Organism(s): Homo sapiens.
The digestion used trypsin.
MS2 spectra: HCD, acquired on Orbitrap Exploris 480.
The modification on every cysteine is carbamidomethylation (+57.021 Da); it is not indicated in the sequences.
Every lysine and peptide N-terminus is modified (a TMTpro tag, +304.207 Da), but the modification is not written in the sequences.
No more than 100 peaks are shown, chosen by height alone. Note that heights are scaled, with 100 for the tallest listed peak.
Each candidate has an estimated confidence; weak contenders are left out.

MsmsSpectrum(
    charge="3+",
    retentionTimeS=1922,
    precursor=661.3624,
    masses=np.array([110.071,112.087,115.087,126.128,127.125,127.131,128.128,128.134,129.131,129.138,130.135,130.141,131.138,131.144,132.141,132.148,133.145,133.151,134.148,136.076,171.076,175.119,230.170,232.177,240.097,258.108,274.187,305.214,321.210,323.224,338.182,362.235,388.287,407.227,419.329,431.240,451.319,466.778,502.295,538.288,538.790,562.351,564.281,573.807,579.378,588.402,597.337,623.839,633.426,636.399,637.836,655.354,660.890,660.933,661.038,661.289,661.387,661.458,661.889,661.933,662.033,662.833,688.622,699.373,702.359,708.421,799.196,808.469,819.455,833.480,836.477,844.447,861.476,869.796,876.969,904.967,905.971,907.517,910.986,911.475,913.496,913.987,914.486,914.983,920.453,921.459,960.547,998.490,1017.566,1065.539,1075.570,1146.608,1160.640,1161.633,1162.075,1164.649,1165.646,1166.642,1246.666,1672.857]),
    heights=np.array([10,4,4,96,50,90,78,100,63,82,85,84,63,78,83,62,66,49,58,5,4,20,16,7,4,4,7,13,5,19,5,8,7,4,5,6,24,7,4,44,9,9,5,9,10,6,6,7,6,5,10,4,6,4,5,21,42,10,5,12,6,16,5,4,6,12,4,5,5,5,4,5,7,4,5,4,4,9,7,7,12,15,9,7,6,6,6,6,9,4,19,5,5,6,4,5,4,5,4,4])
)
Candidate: REEAAVDAQQ[+0.9840]QK
Match confidence: 99%
Molecular formula: C71[13C]14H142N20[15N]4O29; Theoretical neutral mass: 1981.0726 Da; Precursor error: -3.6 ppm; Share of listed intensity explained: 76%; Backbone bonds with an ion: 7 of 11; Taxon: Homo sapiens; Residues whose order the peaks leave open: R1-A5
Matched peaks:
451.319,y1
579.378,y2
708.421,y3
836.477,y4
907.517,y5
861.476,b5
431.240,b5^2+
960.547,b6
1075.570,b7
538.288,b7^2+
1146.608,b8
573.807,b8^2+
637.836,b9^2+
702.359,b10^2+
562.351,y2-17
819.455,y4-17
1246.666,y9-17
623.839,y9-17^2+
844.447,b5-17
833.480,a5
655.354,parent-18^3+
112.087,immonium R-17
305.214,tag ion
126.128,reporter
127.125,reporter
127.131,reporter
128.128,reporter
128.134,reporter
129.131,reporter
129.138,reporter
130.135,reporter
130.141,reporter
131.138,reporter
131.144,reporter
132.141,reporter
132.148,reporter
133.145,reporter
133.151,reporter
134.148,reporter
538.790,b7^2+ M+1